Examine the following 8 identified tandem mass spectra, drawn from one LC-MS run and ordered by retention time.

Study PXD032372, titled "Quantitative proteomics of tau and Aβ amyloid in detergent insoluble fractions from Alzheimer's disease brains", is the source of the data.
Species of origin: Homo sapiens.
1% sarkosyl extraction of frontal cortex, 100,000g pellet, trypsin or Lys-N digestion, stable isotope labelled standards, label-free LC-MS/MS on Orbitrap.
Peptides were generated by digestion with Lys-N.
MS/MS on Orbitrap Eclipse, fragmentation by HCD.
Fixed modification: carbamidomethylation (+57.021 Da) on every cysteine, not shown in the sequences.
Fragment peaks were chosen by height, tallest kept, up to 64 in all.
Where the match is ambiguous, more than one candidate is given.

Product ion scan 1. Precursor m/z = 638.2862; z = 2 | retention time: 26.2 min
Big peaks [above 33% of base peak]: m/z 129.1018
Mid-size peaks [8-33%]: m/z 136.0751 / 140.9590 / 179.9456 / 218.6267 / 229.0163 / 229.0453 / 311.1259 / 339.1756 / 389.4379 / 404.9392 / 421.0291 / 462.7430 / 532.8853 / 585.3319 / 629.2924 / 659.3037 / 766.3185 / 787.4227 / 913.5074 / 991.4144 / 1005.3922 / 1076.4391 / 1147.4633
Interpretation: KAAGSDKFCYE
Confidence: good, 90%
Alternatives: -
Explained intensity: 32% | Cleavages seen: 4 of 10 | Precursor neutral mass: 1274.558 Da
Matched peaks: 311.1259 y2 | 1005.3922 y8 | 1076.4391 y9 | 1147.4633 y10 | 787.4227 b8-H2O | 629.2924 prec-H2O^2+ | 136.0751 imm. Y

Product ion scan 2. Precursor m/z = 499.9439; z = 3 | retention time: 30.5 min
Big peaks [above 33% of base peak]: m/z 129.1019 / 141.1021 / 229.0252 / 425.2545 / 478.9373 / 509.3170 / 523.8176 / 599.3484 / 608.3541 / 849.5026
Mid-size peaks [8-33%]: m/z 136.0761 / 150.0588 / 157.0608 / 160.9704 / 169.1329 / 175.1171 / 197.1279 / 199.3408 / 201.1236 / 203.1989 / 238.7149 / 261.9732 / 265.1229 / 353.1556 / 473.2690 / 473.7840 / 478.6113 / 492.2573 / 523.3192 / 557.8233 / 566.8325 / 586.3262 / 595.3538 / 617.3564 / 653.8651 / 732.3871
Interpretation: KNLSRIHPVSTM(ox)V
Confidence: good, 90%
Alternatives: -
Explained intensity: 34% | Cleavages seen: 5 of 12 | Precursor neutral mass: 1496.810 Da
Matched peaks: 265.1229 y2 | 849.5026 b7 | 425.2545 b7^2+ | 473.7840 b8^2+ | 523.3192 b9^2+ | 566.8325 b10^2+ | 617.3564 b11^2+ | 201.1236 y2-CH4SO | 557.8233 b10-H2O^2+ | 608.3541 b11-H2O^2+ | 478.6113 prec-CH4SO^3+

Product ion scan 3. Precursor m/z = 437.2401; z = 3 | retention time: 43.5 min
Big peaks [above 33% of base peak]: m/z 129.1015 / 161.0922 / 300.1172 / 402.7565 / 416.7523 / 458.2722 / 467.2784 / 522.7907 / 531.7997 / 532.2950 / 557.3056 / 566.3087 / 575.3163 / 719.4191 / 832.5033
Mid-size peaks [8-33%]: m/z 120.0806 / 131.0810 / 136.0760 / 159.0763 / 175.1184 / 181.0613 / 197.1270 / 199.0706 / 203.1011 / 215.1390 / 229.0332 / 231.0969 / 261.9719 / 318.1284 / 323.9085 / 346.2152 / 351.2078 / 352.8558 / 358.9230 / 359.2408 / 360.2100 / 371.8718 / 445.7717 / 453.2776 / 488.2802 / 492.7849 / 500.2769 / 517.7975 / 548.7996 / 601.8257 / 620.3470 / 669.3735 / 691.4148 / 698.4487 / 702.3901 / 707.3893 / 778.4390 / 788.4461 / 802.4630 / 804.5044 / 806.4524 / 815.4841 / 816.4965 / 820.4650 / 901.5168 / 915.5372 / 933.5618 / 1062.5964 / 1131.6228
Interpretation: KSRFTVLTESAA
Confidence: firm, 99%
Alternatives: -
Explained intensity: 63% | Cleavages seen: 6 of 11 | Precursor neutral mass: 1308.698 Da
Matched peaks: 161.0922 y2 | 620.3470 b5 | 719.4191 b6 | 360.2100 b6^2+ | 832.5033 b7 | 416.7523 b7^2+ | 933.5618 b8 | 467.2784 b8^2+ | 1062.5964 b9 | 531.7997 b9^2+ | 575.3163 b10^2+ | 702.3901 b6-NH3 | 351.2078 b6-H2O^2+ | 815.4841 b7-NH3 | 915.5372 b8-H2O | 458.2722 b8-H2O^2+ | 522.7907 b9-H2O^2+ | 1131.6228 b10-H2O | 566.3087 b10-H2O^2+ | 601.8257 b11-H2O^2+ | 804.5044 a7 | 131.0810 SA-CO internal | 159.0763 SA internal | 197.1270 LT-H2O internal | 203.1011 TE-CO internal | 215.1390 LT internal | 231.0969 TE internal | 300.1172 TES-H2O internal | 318.1284 TES internal | 120.0806 imm. F

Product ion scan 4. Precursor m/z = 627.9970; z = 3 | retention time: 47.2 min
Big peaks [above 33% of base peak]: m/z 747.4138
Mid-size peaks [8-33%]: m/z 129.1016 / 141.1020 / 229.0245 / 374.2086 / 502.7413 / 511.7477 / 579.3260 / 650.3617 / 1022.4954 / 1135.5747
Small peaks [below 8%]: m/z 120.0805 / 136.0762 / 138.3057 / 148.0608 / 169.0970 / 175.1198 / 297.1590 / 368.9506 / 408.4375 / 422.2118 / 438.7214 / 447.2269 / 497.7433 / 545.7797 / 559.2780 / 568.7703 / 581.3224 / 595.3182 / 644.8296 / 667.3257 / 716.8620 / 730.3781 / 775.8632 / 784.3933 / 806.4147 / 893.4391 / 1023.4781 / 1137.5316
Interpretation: KLSHEGPGSELPAGALYR
Confidence: good, 90%
Alternatives: -
Explained intensity: 66% | Cleavages seen: 8 of 17 | Precursor neutral mass: 1880.969 Da
Matched peaks: 175.1198 y1 | 579.3260 y5 | 650.3617 y6 | 747.4138 y7 | 374.2086 y7^2+ | 595.3182 b5 | 806.4147 b8 | 893.4391 b9 | 447.2269 b9^2+ | 1022.4954 b10 | 511.7477 b10^2+ | 1135.5747 b11 | 502.7413 b10-H2O^2+ | 141.1020 PA-CO internal | 169.0970 PA internal | 136.0762 imm. Y

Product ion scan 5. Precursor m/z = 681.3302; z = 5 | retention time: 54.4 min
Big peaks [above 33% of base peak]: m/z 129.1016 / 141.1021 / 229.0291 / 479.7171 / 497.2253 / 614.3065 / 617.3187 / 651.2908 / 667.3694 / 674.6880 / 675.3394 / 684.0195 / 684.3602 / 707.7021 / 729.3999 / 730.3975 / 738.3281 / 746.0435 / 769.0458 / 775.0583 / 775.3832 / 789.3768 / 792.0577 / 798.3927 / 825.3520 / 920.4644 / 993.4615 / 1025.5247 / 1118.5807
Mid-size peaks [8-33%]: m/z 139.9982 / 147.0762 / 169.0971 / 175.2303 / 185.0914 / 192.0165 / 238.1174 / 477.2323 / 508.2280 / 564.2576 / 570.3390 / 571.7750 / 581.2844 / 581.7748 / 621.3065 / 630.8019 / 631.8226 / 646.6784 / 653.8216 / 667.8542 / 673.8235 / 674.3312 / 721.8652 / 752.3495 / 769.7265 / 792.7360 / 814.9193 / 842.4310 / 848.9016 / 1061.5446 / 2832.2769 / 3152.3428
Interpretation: KRFPEAPSCSVSISHVGPIADSSPASSSSKSQD
Confidence: good, 90%
Alternatives: -
Explained intensity: 42% | Cleavages seen: 14 of 32 | Precursor neutral mass: 3401.615 Da
Matched peaks: 477.2323 y4 | 564.2576 y5 | 651.2908 y6 | 738.3281 y7 | 825.3520 y8 | 993.4615 y10 | 497.2253 y10^2+ | 729.3999 b6 | 673.8235 b12^2+ | 842.4310 b15^2+ | 920.4644 b17^2+ | 1025.5247 b19^2+ | 684.0195 b19^3+ | 707.7021 b20^3+ | 1118.5807 b21^2+ | 746.0435 b21^3+ | 775.0583 b22^3+ | 571.7750 b10-H2O^2+ | 621.3065 b11-H2O^2+ | 721.8652 b13-NH3^2+ | 674.3312 b12^2+ iso1 | 684.3602 b19^3+ iso1

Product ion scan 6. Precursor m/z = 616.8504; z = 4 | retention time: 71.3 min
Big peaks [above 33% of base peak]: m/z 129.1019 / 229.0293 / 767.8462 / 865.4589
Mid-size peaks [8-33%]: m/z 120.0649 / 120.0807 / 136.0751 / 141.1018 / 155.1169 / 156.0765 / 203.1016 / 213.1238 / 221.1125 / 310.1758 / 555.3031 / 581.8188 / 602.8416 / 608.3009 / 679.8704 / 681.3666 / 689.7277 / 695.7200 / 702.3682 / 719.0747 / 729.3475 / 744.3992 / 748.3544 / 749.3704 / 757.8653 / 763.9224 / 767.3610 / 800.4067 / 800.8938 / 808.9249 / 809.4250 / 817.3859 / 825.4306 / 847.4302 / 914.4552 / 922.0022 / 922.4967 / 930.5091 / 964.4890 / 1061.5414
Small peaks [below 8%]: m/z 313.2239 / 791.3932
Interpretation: KYKDIIRQPSEEEIIKLAPPP
Confidence: good, 90%
Alternatives: -
Explained intensity: 31% | Cleavages seen: 7 of 20 | Precursor neutral mass: 2463.372 Da
Matched peaks: 213.1238 y2 | 310.1758 y3 | 679.8704 b11^2+ | 744.3992 b12^2+ | 808.9249 b13^2+ | 865.4589 b14^2+ | 922.0022 b15^2+ | 719.0747 b18^3+ | 800.4067 b13-NH3^2+ | 313.2239 KLA internal | 136.0751 imm. Y | 809.4250 b13^2+ iso1 | 922.4967 b15^2+ iso1

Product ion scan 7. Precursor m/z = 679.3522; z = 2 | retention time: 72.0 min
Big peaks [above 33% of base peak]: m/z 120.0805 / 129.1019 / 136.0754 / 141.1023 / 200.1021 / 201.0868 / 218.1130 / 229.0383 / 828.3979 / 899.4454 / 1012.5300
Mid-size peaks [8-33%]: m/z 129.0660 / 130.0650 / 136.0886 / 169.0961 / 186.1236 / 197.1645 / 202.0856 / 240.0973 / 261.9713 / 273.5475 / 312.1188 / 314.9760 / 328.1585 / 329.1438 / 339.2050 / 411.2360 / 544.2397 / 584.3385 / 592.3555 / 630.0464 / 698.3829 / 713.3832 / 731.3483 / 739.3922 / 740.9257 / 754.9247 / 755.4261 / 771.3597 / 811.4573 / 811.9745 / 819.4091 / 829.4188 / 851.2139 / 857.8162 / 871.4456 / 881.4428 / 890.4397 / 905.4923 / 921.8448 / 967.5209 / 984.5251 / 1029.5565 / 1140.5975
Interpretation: KLNDLEDALQQA
Confidence: firm, 99%
Alternatives: -
Explained intensity: 31% | Cleavages seen: 5 of 11 | Precursor neutral mass: 1356.690 Da
Matched peaks: 218.1130 y2 | 584.3385 b5 | 713.3832 b6 | 899.4454 b8 | 1012.5300 b9 | 1140.5975 b10 | 200.1021 y2-H2O | 201.0868 y2-NH3 | 328.1585 y3-H2O | 329.1438 y3-NH3 | 339.2050 b3-NH3 | 881.4428 b8-H2O | 871.4456 a8

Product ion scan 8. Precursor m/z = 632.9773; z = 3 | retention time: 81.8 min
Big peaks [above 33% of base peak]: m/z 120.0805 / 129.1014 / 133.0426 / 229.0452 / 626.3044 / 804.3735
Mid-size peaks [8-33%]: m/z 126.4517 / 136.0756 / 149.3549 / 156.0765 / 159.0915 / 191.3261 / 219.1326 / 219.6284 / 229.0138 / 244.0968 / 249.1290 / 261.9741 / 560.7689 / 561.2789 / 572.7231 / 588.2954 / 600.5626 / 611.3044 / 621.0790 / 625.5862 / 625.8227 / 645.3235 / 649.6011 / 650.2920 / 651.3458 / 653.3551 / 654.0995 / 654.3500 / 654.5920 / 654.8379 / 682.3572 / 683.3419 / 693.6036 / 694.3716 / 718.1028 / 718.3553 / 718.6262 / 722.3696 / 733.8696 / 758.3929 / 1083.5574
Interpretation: KCFDVKDVQMLQDAIS
Confidence: good, 90%
Alternatives: -
Explained intensity: 22% | Cleavages seen: 4 of 15 | Precursor neutral mass: 1895.910 Da
Matched peaks: 219.1326 y2 | 650.2920 b5 | 560.7689 b9^2+ | 804.3735 b13^2+ | 120.0805 imm. F | 133.0426 imm. C(cam)